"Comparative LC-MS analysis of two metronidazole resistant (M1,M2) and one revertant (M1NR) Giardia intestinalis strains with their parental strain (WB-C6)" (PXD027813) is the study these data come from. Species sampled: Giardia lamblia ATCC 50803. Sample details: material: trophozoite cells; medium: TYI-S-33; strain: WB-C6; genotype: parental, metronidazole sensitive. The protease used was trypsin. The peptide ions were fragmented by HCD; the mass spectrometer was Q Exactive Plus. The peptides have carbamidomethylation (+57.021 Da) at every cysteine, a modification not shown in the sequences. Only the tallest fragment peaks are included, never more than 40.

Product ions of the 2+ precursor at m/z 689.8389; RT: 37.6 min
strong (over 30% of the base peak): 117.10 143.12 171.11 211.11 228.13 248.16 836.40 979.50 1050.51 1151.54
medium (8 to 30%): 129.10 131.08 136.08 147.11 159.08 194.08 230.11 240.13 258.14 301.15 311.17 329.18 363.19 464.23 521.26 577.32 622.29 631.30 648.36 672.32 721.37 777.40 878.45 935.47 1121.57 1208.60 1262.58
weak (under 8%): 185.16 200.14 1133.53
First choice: VQTDVDSLGTSEK (confident)
Modifications: none
Monoisotopic mass: 1377.6624 Da
Bonds covered: 9 of 12
Protein match: Uncharacterized protein (GL50803_0015603, A8BPX1)
Protein's organism: Giardia intestinalis
Observed mass: 1377.663 Da
Order not fixed by the main ion series: V1-Q2, S7-L8, S11-E12
Fragment matches: y1-H2O 129.10, GT-CO internal 131.08, LG-CO internal 143.12, y1 147.11, GT internal 159.08, LG internal 171.11, a2 200.14, b2-NH3 211.11, b2 228.13, QT internal 230.11, y2-H2O 258.14, b3-H2O 311.17, b3 329.18, y3 363.19, y4 464.23, y5 521.26, y12-H2O++ 631.30, y7 721.37, y8 836.40, y9 935.47, y11-H2O 1133.53, y11 1151.54, y12-NH3 1262.58